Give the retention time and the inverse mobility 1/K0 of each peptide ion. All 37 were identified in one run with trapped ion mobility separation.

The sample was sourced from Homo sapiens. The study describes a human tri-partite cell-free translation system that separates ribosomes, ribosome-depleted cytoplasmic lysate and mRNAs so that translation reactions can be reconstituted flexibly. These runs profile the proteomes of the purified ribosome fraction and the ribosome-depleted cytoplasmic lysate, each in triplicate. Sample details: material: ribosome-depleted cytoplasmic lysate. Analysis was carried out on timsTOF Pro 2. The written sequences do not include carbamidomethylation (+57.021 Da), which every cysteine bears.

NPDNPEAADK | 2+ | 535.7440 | 10.1 min | 0.820
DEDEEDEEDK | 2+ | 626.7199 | 9.1 min | 0.877
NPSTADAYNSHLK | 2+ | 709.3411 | 20.0 min | 1.012
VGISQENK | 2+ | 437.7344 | 13.0 min | 0.763
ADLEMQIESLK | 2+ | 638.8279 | 70.9 min | 0.943
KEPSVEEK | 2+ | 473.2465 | 9.0 min | 0.808
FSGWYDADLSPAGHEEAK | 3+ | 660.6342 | 62.6 min | 0.951
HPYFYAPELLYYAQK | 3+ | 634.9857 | 89.0 min | 0.911
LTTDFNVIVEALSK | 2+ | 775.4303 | 104.4 min | 1.040
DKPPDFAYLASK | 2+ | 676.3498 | 56.3 min | 0.947
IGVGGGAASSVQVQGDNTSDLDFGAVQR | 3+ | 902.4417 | 74.2 min | 1.067
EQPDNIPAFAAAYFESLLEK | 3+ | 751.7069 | 105.5 min | 1.008
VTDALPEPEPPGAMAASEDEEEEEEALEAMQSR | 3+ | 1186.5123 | 92.1 min | 1.203
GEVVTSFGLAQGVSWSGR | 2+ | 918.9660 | 84.4 min | 1.099
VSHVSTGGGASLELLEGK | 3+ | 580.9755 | 69.3 min | 0.794
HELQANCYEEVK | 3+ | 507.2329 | 26.4 min | 0.825
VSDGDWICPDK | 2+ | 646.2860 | 49.1 min | 0.912
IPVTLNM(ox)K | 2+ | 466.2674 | 38.6 min | 0.810
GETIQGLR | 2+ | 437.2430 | 28.6 min | 0.774
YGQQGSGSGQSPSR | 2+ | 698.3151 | 9.3 min | 0.923
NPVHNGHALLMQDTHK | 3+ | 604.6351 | 20.0 min | 0.860
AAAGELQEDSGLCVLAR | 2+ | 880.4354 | 68.4 min | 1.089
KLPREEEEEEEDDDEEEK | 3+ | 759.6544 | 15.4 min | 0.915
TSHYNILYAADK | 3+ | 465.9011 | 42.9 min | 0.737
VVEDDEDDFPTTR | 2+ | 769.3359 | 41.3 min | 0.989
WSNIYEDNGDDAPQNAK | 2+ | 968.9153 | 43.7 min | 1.106
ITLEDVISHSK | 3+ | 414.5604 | 65.7 min | 0.728
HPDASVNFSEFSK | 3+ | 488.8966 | 50.1 min | 0.822
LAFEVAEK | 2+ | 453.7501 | 49.0 min | 0.784
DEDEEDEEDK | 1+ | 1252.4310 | 9.1 min | 1.527
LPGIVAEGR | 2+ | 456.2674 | 44.9 min | 0.797
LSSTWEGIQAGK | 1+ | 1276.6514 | 50.0 min | 1.543
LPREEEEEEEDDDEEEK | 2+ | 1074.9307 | 18.6 min | 1.122
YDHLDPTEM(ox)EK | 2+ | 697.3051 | 22.5 min | 0.950
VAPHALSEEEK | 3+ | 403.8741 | 16.0 min | 0.704
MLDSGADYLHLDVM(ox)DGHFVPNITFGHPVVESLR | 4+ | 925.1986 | 99.5 min | 1.081
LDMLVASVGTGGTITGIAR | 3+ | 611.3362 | 90.6 min | 0.941